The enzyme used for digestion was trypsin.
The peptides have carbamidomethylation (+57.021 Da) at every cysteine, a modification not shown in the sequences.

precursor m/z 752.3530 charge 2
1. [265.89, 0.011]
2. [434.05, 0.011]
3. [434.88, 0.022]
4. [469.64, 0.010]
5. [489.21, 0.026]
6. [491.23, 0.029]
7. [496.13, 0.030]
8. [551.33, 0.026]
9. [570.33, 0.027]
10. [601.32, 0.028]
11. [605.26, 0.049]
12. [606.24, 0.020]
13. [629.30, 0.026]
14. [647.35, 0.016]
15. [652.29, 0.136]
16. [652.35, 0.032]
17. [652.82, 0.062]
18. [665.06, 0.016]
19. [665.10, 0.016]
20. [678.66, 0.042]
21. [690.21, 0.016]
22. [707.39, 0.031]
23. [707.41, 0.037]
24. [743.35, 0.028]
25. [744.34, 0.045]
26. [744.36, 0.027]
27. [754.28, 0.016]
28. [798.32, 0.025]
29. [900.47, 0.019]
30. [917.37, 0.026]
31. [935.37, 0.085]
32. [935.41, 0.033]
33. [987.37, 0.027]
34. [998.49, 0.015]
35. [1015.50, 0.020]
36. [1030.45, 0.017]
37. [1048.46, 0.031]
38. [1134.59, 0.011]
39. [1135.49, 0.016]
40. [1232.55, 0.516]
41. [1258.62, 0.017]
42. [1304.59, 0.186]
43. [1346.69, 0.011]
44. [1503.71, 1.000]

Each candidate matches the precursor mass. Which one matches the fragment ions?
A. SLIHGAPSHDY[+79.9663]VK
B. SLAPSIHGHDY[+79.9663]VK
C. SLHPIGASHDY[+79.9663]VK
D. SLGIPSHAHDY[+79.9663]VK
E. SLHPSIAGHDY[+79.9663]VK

It's B: SLAPSIHGHDY[+79.9663]VK. Matches among the b and y ions: 4 for A, 9 for B, 4 for C, 4 for D and 5 for E.

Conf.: high, 99%
Fragment annotation: y10 at 1232.55, y11^2 at 652.29, y7 at 935.37, y8 at 1048.46, p-18^2 at 743.35, y3 at 489.21, b6-18 at 551.33, y7-18 at 917.37, y6 at 798.32, b10 at 1015.50, b9 at 900.47, y8-18 at 1030.45, y9 at 1135.49